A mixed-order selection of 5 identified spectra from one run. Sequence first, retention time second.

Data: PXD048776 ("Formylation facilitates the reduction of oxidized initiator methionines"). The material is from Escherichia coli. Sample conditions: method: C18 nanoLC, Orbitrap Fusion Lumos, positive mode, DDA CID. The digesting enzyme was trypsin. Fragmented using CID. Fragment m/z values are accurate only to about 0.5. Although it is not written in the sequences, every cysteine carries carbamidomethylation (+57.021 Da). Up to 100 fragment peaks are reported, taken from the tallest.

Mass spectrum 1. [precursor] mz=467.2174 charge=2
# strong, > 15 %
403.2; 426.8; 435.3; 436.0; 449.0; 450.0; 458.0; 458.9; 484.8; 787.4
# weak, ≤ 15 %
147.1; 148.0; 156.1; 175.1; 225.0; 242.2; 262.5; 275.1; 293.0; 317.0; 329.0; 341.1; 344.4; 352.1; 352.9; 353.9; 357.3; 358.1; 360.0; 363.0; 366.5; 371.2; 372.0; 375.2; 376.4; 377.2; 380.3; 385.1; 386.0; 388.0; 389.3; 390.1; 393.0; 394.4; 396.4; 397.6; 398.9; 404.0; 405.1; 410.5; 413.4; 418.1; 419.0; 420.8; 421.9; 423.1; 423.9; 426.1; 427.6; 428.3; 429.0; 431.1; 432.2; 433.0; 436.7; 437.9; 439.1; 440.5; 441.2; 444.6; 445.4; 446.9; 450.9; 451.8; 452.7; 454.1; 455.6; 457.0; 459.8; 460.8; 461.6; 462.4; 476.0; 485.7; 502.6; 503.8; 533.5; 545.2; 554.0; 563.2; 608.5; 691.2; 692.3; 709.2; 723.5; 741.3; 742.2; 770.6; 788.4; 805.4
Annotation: 147.1 [y1], 242.2 [b2], 371.2 [b3-H2O], 380.3 [y3-H2O], 389.3 [b3], 403.2 [y6^2], 458.0 [precursor-H2O^2], 545.2 [y4], 692.3 [y5], 787.4 [b6], 805.4 [y6]
Peptide candidates:
- KLM[Oxidation]M[Oxidation]NHQ	90%
tR = 14.4 min

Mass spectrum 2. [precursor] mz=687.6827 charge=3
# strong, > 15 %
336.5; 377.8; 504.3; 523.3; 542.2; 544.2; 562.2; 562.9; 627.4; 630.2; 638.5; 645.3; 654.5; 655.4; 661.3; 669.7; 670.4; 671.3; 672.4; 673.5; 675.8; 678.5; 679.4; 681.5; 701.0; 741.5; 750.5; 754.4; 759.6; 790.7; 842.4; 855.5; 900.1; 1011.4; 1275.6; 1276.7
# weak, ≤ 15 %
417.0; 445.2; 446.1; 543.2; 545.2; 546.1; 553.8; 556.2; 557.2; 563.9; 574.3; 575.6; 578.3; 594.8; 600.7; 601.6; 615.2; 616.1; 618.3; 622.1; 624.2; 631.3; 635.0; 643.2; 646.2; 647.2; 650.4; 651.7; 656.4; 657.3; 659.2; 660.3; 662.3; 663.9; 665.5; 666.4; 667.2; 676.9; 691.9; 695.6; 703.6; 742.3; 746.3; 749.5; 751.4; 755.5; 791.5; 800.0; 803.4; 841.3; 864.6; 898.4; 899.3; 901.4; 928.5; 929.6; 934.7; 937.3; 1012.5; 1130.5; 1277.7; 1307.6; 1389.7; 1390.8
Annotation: 445.2 [b4-H2O], 544.2 [y4 or b5-H2O], 562.2 [b5], 562.9 [y10^2], 618.3 [y11-H2O^2], 627.4 [y11^2], 643.2 [b6-H2O], 654.5 [b12^2], 657.3 [y5], 661.3 [b6], 662.3 [b6 13C], 701.0 [y12^2], 741.5 [y13-H2O^2], 750.5 [y13^2 or b14-H2O^2], 754.4 [y6], 755.5 [y6 13C], 759.6 [b14^2], 800.0 [y14^2], 855.5 [y7], 937.3 [b8], 1307.6 [b12]
Peptide candidates:
- EADFVVM[Oxidation]EPTATPLQQLR	99%
tR = 76.0 min

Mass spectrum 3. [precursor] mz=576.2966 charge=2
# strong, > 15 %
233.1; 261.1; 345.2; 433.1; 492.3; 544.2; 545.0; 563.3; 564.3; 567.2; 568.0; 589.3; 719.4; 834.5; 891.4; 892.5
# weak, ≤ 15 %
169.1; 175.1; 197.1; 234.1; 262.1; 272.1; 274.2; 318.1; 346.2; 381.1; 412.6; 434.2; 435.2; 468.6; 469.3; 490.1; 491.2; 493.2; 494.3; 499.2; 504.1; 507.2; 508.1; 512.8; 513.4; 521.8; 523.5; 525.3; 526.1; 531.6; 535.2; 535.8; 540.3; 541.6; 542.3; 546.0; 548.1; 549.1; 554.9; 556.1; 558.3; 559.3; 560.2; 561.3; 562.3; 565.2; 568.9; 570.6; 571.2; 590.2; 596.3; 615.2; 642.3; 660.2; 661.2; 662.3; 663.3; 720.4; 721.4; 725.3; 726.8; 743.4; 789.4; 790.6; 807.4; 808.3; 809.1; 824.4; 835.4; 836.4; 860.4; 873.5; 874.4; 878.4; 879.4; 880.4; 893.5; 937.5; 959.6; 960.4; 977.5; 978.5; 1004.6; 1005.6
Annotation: 175.1 [y1], 233.1 [a2], 261.1 [b2], 274.2 [y2], 318.1 [b3], 345.2 [y3], 433.1 [b4], 434.2 [b4 13C], 492.3 [y4], 493.2 [y4 13C], 563.3 [y5], 564.3 [y5 13C], 567.2 [precursor-H2O^2], 571.2 [b6-H2O], 589.3 [b6], 590.2 [b6 13C], 642.3 [b7-H2O], 660.2 [b7], 661.2 [b7 13C], 662.3 [y6], 663.3 [y6 13C], 719.4 [y7], 720.4 [y7 13C], 789.4 [b8-H2O], 790.6 [b8-H2O 13C], 807.4 [b8], 808.3 [b8 13C], 834.5 [y8], 835.4 [y8 13C], 860.4 [b9-H2O], 873.5 [y9-H2O], 878.4 [b9], 879.4 [b9 13C], 891.4 [y9], 892.5 [y9 13C], 977.5 [b10], 978.5 [b10 13C], 1004.6 [y10]
Peptide candidates:
- M[Oxidation]IGDGVAFAVR	99%
tR = 58.2 min

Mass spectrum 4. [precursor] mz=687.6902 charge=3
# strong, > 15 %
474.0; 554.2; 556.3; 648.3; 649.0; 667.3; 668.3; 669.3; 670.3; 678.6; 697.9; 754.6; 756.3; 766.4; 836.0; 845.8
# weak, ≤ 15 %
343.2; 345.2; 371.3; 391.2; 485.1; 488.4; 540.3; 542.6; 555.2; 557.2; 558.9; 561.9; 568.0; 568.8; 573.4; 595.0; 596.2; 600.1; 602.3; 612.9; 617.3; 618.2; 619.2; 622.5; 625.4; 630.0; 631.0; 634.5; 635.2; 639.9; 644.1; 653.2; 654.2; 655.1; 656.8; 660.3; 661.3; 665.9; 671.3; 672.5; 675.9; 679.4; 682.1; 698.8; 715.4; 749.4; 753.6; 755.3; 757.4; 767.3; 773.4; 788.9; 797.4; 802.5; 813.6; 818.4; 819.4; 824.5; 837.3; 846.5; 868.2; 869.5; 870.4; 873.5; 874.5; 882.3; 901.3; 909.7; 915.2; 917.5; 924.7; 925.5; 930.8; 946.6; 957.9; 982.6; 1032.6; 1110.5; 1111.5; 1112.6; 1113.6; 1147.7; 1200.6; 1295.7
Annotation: 391.2 [y3], 540.3 [y9^2], 554.2 [y4], 555.2 [y4 13C], 556.3 [b6], 557.2 [b6 13C], 568.8 [y10^2], 612.9 [b12^2], 625.4 [y11^2], 648.3 [b13^2], 667.3 [y5], 668.3 [y5 13C], 697.9 [b14^2], 749.4 [y6-NH3], 753.6 [y13^2], 754.6 [b15^2], 766.4 [y6], 767.3 [y6 13C], 788.9 [y14^2], 824.5 [y15^2], 836.0 [b16^2], 837.3 [y7], 909.7 [b17^2], 917.5 [y16^2], 957.9 [b18^2], 982.6 [b10], 1110.5 [b11], 1295.7 [b13]
Peptide candidates:
- GVAWAAQQLGQNAVIYM[Oxidation]PK	99%
tR = 75.5 min

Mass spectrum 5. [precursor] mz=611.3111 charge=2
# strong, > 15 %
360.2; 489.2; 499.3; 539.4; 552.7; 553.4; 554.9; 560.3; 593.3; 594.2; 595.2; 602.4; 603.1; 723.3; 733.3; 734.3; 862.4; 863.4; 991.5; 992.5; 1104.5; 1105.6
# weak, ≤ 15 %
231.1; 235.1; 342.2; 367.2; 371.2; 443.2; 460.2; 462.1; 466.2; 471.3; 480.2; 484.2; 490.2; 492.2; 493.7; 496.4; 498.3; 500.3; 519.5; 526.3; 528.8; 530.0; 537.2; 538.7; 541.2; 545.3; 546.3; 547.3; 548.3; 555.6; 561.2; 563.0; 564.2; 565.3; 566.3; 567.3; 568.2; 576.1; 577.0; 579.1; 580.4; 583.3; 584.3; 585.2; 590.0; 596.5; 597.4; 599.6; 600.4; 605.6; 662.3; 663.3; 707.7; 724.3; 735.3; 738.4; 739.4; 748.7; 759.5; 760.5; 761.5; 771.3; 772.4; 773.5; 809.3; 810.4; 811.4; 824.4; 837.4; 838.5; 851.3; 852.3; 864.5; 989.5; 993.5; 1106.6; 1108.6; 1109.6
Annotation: 231.1 [y2], 342.2 [y3-H2O], 360.2 [y3], 371.2 [b3], 489.2 [y4], 490.2 [y4 13C], 499.3 [b4], 500.3 [b4 13C], 560.3 [y5], 561.2 [y5 13C], 602.4 [precursor-H2O^2], 662.3 [b5], 723.3 [y6], 733.3 [b6], 851.3 [y7], 862.4 [b7], 863.4 [b7 13C], 991.5 [b8], 1104.5 [b9]
Peptide candidates:
- ALWQYAEEIV	99%
tR = 105.3 min